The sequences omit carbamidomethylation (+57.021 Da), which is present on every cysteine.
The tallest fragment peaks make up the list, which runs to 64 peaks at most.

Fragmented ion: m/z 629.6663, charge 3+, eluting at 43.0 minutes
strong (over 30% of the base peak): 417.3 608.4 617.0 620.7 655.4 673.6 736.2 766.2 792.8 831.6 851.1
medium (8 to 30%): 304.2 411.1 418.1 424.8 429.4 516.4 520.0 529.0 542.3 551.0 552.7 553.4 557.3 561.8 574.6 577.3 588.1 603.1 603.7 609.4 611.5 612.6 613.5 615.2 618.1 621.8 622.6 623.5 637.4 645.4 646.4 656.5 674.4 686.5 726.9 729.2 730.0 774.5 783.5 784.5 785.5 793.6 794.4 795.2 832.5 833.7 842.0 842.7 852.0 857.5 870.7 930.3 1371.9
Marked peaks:
* 304.2 = y2
* 417.3 = y3
* 516.4 = y4
* 645.4 = y5
* 774.5 = y6
* 831.6 = y7
* 552.7 = y9++
* 617.0 = y10++
* 673.6 = y11++
* 730.0 = y12++
* 794.4 = y13++
* 851.1 = y14++
* 429.4 = b4
* 542.3 = b5
* 655.4 = b6
* 783.5 = b7
* 870.7 = b8
* 529.0 = b9++
* 557.3 = b10++
* 686.5 = b12++
* 736.2 = b13++
* 792.8 = b14++
* 637.4 = b6-H2O
* 520.0 = b9-H2O++
* 726.9 = b13-H2O++
* 418.1 = y3 isotope
* 646.4 = y5 isotope
* 656.5 = b6 isotope
* 832.5 = y7 isotope
First choice: SVIELLQSWGEEVIER
Assignment confidence: confident, 99%
Modifications: none
Chemical formula: C84H135N21O28
Theoretical neutral mass: 1885.9785 Da
Mass error: -0.8 ppm
Matched intensity: 57%
Bonds covered: 13 of 15
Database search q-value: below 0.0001
Protein match: Branched-chain-amino-acid aminotransferase (B2M23_04105, A0AAC9W5C7)
Organism: Eubacterium limosum
Neutral mass: 1885.977 Da
Order not shown by the fragments: S1-V2, E15-R16

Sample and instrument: In terms of species, the sample is from Eubacterium limosum. Experimental condition: strain: ATCC 8486; material: cells; medium: defined medium with 50 mM proline betaine; treatment: growth substrate proline betaine. The sample was digested using trypsin. MS instrument: Orbitrap Fusion. Fragment m/z values are accurate only to about 0.5.